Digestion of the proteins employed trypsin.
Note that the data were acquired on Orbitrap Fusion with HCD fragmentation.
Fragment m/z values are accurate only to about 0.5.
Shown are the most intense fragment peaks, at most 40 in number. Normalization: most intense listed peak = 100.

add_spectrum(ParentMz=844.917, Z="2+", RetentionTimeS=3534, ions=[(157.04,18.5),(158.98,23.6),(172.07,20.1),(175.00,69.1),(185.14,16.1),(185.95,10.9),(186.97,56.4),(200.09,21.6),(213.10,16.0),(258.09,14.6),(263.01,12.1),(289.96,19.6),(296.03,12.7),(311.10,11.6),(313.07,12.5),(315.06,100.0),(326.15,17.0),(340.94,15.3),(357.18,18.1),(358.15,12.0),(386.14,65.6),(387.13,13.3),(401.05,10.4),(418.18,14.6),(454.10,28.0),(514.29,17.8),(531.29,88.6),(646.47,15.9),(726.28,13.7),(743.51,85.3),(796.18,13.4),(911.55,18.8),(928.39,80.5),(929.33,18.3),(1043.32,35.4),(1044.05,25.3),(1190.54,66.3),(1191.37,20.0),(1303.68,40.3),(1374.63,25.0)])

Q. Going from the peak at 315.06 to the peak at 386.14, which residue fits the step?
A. Spacing 71.08 -> alanine (A), residue mass 71.04.

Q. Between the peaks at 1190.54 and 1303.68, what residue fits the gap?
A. Difference 113.14, in line with leucine or isoleucine (L/I) (residue mass 113.08).

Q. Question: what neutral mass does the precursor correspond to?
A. 1687.819 Da, obtained as 2 × (m/z − 1.00728).

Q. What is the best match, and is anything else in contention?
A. GEQALFDGQPDLKDR
Posterior probability: 99%
Next best: none found

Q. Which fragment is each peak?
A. 157.04 [y1-H2O]; 158.98 [a2]; 175.00 [y1]; 186.97 [b2]; 289.96 [y2]; 315.06 [b3]; 386.14 [b4]; 387.13 [b4 13C]; 418.18 [y3]; 514.29 [y4-NH3]; 531.29 [y4]; 646.47 [y5 or b6]; 726.28 [y6-NH3]; 743.51 [y6]; 928.39 [y8]; 1043.32 [y9 or b10]; 1190.54 [y10]; 1191.37 [y10 13C]; 1303.68 [y11]; 1374.63 [y12]

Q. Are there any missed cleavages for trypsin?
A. Missed sites: 1, after K13.

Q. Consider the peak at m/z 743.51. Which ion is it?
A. m/z 743.51 is y6: the last 6 residues (PDLKDR), charge 1+.

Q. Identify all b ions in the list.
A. b2, b3 and b4.